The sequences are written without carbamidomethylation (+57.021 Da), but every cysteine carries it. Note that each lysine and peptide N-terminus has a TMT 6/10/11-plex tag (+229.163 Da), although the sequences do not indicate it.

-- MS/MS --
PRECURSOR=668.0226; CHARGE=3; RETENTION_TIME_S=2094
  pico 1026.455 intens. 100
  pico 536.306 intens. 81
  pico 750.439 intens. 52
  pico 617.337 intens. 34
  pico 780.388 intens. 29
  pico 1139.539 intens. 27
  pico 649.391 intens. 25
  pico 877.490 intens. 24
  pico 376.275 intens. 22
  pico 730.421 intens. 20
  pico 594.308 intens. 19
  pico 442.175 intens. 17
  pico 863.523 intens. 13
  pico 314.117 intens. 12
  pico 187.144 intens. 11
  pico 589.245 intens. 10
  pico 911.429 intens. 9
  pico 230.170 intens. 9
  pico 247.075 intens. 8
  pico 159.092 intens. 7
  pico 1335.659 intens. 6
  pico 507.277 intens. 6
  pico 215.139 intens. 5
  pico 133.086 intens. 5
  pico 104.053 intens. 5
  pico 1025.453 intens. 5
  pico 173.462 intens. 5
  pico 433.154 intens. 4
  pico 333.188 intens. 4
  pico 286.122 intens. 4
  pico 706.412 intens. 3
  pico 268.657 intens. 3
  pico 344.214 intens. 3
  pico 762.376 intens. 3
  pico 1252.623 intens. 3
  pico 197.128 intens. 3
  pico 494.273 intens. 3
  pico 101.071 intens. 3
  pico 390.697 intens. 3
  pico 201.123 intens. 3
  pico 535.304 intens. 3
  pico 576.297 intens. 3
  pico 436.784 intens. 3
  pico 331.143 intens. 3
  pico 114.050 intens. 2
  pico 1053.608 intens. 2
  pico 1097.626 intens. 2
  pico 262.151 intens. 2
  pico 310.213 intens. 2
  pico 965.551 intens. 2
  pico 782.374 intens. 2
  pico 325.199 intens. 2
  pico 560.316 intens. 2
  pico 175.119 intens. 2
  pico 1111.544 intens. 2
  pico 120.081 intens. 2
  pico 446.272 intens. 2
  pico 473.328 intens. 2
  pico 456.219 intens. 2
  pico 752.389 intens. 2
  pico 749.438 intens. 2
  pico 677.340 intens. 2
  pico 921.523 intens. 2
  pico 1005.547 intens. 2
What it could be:
* NYSWMDIITICK	almost certain
Modified residues: only the fixed ones
Molecular formula: C85[13C]8H146N18[15N]2O24S2
Error: -0.5 ppm
Explained intensity: 70%
Backbone bonds with an ion: 11 of 11
From protein: Acireductone dioxygenase (ADI1, Q9BV57)
Observed mass: 2001.046 Da
Identified fragments:
376.275: y_1
536.306: y_2
268.657: y_2^2
649.391: y_3
325.199: y_3^2
750.439: y_4
863.523: y_5
344.214: b_1
507.277: b_2
594.308: b_3
780.388: b_4
911.429: b_5
1026.455: b_6
1139.539: b_7
1252.623: b_8
576.297: b_3-H2O
762.376: b_4-H2O
1335.659: b_9-H2O
752.389: a_4
1111.544: a_7
187.144: int(IT-CO)
197.128: int(IT-H2O)
215.139: int(IT)
247.075: int(MD)
433.154: int(WMD)
104.053: immonium M
159.092: immonium W
230.170: tag ion

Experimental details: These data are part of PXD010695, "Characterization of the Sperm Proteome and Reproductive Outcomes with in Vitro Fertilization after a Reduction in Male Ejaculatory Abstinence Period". The analysed material came from Homo sapiens. Experimental condition: material: sperm from semen; clinical group: normal. Enzymatic digestion was performed using trypsin. Measured on Orbitrap Fusion (HCD).